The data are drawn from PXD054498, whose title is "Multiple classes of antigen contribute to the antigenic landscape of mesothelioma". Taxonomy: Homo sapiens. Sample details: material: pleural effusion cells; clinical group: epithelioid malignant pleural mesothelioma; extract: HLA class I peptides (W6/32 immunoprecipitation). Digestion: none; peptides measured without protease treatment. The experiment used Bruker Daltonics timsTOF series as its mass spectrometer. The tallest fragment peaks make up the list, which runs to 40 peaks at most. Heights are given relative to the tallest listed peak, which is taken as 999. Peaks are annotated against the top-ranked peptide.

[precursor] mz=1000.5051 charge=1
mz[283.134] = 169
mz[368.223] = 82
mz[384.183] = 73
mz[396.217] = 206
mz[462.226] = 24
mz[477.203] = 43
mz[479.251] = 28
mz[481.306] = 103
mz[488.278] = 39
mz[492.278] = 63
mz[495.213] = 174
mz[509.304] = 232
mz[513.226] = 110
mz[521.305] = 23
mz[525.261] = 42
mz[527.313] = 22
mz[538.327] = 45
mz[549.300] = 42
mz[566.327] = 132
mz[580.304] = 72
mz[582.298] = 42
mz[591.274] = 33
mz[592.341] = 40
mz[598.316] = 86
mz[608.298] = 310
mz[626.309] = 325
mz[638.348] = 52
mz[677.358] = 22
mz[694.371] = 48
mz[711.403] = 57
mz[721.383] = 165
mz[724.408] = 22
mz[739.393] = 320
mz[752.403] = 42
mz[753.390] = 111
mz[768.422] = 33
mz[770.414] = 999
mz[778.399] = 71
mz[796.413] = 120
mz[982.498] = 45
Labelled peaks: 488.278: y4; 770.414: y7 +PGQ; 513.226: b5; 626.309: b6 +I; 739.393: b7 +L; 796.413: b8 +G; 753.390: y7-17; 495.213: b5-18; 608.298: b6-18; 721.383: b7-18; 778.399: b8-18; 598.316: a6; 711.403: a7; 768.422: a8; 982.498: prec-18; 283.134: int(PGQ); 384.183: int(TPGQ); 396.217: int(PGQI); 509.304: int(PGQIL); 566.327: int(PGQILG)
Possible identities:
1) ETPGQILGW 99%
PTMs: none; Formula: C46H69N11O14; Calculated monoisotopic mass: 999.5025 Da; Precursor error: -4.7 ppm; Share of listed intensity explained: 81%; Species: Homo sapiens; Order not shown by the fragments: E1-T2, P3-Q5